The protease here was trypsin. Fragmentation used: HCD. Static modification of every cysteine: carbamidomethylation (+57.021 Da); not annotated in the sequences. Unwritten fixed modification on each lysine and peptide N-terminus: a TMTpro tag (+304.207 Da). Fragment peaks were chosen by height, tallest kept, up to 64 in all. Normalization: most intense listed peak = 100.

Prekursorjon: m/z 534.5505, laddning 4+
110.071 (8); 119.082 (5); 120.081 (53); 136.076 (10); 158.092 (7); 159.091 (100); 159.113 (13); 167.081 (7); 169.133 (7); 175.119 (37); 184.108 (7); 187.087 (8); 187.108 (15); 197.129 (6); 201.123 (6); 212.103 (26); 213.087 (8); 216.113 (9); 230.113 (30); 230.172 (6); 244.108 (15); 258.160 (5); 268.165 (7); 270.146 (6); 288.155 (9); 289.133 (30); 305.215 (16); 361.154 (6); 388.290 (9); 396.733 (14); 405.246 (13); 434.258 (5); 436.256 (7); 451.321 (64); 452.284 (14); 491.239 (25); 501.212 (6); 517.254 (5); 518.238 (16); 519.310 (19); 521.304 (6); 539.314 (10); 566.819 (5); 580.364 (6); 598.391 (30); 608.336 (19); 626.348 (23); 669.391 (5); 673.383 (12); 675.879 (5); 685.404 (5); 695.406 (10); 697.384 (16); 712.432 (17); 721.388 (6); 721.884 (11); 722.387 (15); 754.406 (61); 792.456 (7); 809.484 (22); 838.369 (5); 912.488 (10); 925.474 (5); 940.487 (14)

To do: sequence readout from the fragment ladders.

Since the precursor at m/z 534.5505 has charge 4+, its neutral mass is 2134.173 Da.

y series | from C-terminus | start H2O + H+ (19.018):
y1 451.321: +432.303 = K(+304.21)
y2 598.391: +147.070 = F
y3 712.432: +114.041 = N
y4 809.484: +97.052 = P
Difference between MH+ and the last y ion: 1325.70 = a gap of unknown composition

The b-ion series, read from the N-terminus, with a start of 1.007 (one proton):
b1 452.284: +451.277 = F with the terminal +304.21
b2 539.314: +87.030 = S
b3 626.348: +87.034 = S
b4 697.384: +71.036 = A
b5 754.406: +57.022 = G
b6 940.487: +186.081 = W

The complement of y 809.484 lies 386.22 from b 940.487: a gap of unknown composition

So far the sequence reads FSSAGW[386.22]PNFK, with masses in place of the unread parts.

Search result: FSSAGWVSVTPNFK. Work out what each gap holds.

386.22 Da is VSVT, whose residues add up to 386.217.
The whole peptide comes to 2134.171 Da, against 2134.173 measured.

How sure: 0.99
Annotation:
451.321 y1
598.391 y2
712.432 y3
809.484 y4
405.246 y4(2+)
452.284 b1
539.314 b2
626.348 b3
697.384 b4
754.406 b5
940.487 b6
695.406 y3-NH3
792.456 y4-NH3
396.733 y4-NH3(2+)
521.304 b2-H2O
608.336 b3-H2O
669.391 a4
912.488 a6
159.113 int. VS-CO
184.108 int. PN-CO
187.108 int. VS
201.123 int. VT
212.103 int. PN
216.113 int. GW-CO
244.108 int. GW
270.146 int. SVT-H2O
288.155 int. SVT
120.081 imm(F)
159.091 imm(W)
305.215 whole tag